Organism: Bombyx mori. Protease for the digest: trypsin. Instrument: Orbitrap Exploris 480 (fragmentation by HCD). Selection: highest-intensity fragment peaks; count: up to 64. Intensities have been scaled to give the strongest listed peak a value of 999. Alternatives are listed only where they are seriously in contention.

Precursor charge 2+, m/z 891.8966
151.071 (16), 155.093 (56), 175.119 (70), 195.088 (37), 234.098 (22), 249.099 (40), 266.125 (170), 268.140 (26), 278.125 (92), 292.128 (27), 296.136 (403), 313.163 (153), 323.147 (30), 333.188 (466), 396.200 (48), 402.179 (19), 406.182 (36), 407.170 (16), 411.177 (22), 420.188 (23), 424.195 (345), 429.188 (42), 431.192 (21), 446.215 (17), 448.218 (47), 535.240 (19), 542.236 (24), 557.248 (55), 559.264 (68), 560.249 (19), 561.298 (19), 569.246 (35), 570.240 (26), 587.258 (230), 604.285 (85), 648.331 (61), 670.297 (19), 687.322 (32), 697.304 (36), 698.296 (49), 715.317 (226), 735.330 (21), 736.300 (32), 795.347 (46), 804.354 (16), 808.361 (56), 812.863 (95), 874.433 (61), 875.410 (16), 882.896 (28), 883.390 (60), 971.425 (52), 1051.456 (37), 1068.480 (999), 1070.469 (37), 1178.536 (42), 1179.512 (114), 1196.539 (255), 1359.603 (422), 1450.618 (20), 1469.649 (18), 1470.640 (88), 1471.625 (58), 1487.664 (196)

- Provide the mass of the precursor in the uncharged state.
  1781.779 Da, obtained as 2 × (m/z − 1.00728).

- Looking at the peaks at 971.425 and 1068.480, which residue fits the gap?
  The peaks are 97.055 apart, matching proline (P) with residue mass 97.053.

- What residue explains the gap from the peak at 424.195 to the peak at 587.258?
  Spacing 163.063 -> tyrosine (Y), residue mass 163.063.

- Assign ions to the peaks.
  175.119 y1, 195.088 GH internal, 266.125 HQ internal, 268.140 a3, 278.125 b3-H2O, 292.128 QY internal, 296.136 b3, 323.147 GHQ internal, 333.188 y3, 396.200 a4, 406.182 b4-H2O, 407.170 b4-NH3, 420.188 QYQ internal, 424.195 b4, 429.188 HQY internal, 431.192 y4-NH3, 448.218 y4, 557.248 HQYQ internal, 559.264 a5, 561.298 y5, 569.246 b5-H2O, 587.258 b5, 648.331 y6, 687.322 a6, 697.304 b6-H2O, 698.296 b6-NH3, 715.317 b6, 735.330 y12-H2O²⁺, 736.300 PYC(+57.02)SID internal, 795.347 b7-NH3, 804.354 y13-NH3²⁺, 808.361 y7, 812.863 y13²⁺, 882.896 precursor-H2O²⁺, 883.390 precursor-NH3²⁺, 971.425 y8, 1051.456 y9-NH3, 1068.480 y9, 1178.536 y10-H2O, 1179.512 y10-NH3, 1196.539 y10, 1359.603 y11, 1450.618 b12, 1469.649 y12-H2O, 1470.640 y12-NH3, 1487.664 y12

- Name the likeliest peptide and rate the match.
  TGHQYQPYC(+57.02)SIDGTR [0.99]

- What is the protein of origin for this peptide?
  Vitellogenin (VG, Q27309), residues 1443 to 1457; number of other genes with the same peptide: 1.

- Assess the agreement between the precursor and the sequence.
  Taking 891.8968 as the calculated m/z, the error equals -0.3 ppm.

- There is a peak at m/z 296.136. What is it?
  The peak at m/z 296.136 comes from b3, that is, the first 3 residues (TGH), charge 1+.